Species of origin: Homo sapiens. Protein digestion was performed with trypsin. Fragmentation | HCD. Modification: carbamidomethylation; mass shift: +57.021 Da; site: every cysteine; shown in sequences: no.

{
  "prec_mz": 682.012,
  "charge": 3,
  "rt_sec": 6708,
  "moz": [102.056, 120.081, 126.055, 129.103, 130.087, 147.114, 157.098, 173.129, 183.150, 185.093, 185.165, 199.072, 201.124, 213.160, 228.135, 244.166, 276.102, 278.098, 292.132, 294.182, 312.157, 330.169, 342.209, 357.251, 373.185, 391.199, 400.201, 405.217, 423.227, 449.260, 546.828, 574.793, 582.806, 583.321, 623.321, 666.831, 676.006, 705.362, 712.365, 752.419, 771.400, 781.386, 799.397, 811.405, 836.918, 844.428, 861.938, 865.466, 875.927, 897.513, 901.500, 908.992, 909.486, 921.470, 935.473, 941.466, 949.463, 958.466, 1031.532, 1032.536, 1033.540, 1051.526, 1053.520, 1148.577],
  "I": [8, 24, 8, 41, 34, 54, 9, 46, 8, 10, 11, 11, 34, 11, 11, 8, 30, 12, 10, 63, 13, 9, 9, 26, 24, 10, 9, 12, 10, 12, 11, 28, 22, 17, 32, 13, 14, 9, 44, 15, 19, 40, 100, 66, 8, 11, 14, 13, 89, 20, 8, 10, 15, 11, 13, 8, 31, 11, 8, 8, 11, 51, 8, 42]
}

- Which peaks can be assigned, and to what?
  147.114 [y1 +K], 294.182 [y2 +F], 423.227 [y3 +E], 1051.526 [y8], 1148.577 [y9 +P], 574.793 [y9 2+], 623.321 [y10 2+ +P], 666.831 [y11 2+ +S], 373.185 [b3 +[+42.0106]-SSR], 583.321 [b5 +PL], 712.365 [b6 +E], 799.397 [b7 +S], 400.201 [b7 2+], 705.362 [b12 2+], 811.405 [b14 2+ +PD], 875.927 [b15 2+ +E], 949.463 [b16 2+ +F], 129.103 [y1-H2O], 130.087 [y1-NH3], 405.217 [y3-H2O], 199.072 [b2-H2O], 781.386 [b7-H2O], 391.199 [b7-H2O 2+], 102.056 [a1], 771.400 [a7], 676.006 [precursor-H2O 3+], 157.098 [internal SP-CO], 185.093 [internal SP], 312.157 [internal LES-H2O], 330.169 [internal LES], 120.081 [immonium F]

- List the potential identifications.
  * [+42.0106]-SSRPLESPPPYRPDEFK - 99%

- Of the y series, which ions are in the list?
  y1, y2, y3, y8, y9, y10 and y11.

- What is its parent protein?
  Occludin (OCLN, Q16625), residues 2 to 18.

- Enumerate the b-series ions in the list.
  b3, b5, b6, b7, b12, b14, b15 and b16.